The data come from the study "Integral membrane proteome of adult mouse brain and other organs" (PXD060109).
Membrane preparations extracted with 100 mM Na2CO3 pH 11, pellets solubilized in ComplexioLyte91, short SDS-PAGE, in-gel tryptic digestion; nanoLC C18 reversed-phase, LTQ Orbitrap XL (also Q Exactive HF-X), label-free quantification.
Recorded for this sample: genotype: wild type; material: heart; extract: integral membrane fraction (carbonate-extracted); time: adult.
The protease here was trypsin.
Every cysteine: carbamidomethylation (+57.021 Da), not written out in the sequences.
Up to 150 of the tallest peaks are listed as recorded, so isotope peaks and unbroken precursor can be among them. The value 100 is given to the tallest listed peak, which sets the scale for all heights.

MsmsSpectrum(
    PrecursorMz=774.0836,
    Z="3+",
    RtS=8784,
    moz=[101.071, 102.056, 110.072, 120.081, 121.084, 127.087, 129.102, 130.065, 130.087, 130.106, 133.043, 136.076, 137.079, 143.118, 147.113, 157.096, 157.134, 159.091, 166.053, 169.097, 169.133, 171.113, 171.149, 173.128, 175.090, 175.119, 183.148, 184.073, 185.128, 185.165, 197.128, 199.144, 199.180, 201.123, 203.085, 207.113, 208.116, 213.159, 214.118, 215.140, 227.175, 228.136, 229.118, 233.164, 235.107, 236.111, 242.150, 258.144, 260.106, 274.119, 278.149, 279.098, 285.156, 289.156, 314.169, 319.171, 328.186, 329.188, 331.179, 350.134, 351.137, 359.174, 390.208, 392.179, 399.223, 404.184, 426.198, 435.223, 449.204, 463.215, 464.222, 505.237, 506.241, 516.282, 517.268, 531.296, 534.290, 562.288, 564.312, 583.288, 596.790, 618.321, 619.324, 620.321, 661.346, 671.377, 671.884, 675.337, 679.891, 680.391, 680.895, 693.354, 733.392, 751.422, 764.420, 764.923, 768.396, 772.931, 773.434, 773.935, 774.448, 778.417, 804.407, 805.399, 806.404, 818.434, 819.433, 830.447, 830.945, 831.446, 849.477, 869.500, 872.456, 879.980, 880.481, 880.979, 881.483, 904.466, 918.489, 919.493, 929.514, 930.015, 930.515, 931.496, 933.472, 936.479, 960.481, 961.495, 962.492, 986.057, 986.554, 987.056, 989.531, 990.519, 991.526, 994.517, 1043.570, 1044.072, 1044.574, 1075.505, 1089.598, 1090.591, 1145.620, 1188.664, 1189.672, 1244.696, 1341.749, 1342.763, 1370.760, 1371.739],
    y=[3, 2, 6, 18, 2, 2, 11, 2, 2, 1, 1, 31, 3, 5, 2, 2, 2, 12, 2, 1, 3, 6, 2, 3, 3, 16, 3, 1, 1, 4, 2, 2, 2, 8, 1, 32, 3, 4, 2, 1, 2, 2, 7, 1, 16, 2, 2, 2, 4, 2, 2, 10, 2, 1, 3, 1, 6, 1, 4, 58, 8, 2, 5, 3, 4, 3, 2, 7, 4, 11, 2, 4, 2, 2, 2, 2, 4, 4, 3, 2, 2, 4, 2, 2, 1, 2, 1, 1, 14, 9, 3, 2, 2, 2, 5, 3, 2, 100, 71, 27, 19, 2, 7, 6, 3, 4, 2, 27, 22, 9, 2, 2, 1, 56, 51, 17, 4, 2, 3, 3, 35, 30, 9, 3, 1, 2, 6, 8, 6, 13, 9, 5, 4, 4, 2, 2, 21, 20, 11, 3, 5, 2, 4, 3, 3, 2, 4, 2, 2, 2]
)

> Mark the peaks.
175.119 (y1 +R) | 564.312 (y4 +FIE) | 693.354 (y5 +E) | 679.891 (y11++) | 830.447 (y13++ +DW) | 879.980 (y14++ +V) | 929.514 (y15++ +V) | 986.057 (y16++ +L) | 1043.570 (y17++ +D) | 235.107 (b2 +AY) | 350.134 (b3 +D) | 463.215 (b4 +L) | 562.288 (b5 +V) | 931.496 (y7-NH3) | 1145.620 (y9-NH3) | 1244.696 (y10-NH3) | 1341.749 (y11-NH3) | 671.377 (y11-NH3++) | 764.420 (y12-NH3++) | 207.113 (a2) | 435.223 (a4) | 534.290 (a5) | 169.133 (internal PV-CO) | 171.149 (internal VV-CO) | 173.128 (internal VT-CO) | 185.165 (internal LV-CO) | 197.128 (internal PV) | 199.144 (internal VV) | 201.123 (internal VT) | 213.159 (internal LV) | 215.140 (internal TL) | 229.118 (internal DL) | 279.098 (internal YD) | 314.169 (internal VVD) | 328.186 (internal DLV) | 392.179 (internal YDL) | 102.056 (E immonium) | 120.081 (F immonium) | 136.076 (Y immonium) | 159.091 (W immonium) | 121.084 (F immonium isotope) | 137.079 (Y immonium isotope) | 208.116 (a2 isotope) | 236.111 (b2 isotope) | 329.188 (internal DLV isotope) | 351.137 (b3 isotope) | 464.222 (b4 isotope) | 671.884 (y11-NH3++ isotope) | 680.391 (y11++ isotope) | 680.895 (y11++ 2nd isotope) | 764.923 (y12-NH3++ isotope) | 830.945 (y13++ isotope) | 831.446 (y13++ 2nd isotope) | 880.481 (y14++ isotope) | 880.979 (y14++ 2nd isotope) | 881.483 (y14++ 3rd isotope) | 930.015 (y15++ isotope) | 930.515 (y15++ 2nd isotope) | 986.554 (y16++ isotope) | 987.056 (y16++ 2nd isotope) | 1044.072 (y17++ isotope) | 1044.574 (y17++ 2nd isotope) | 1342.763 (y11-NH3 isotope)

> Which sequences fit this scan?
AYDLVVDWPVTLVREFIER
Confidence: 99%

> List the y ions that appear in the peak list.
y1, y4, y5, y11, y13, y14, y15, y16 and y17.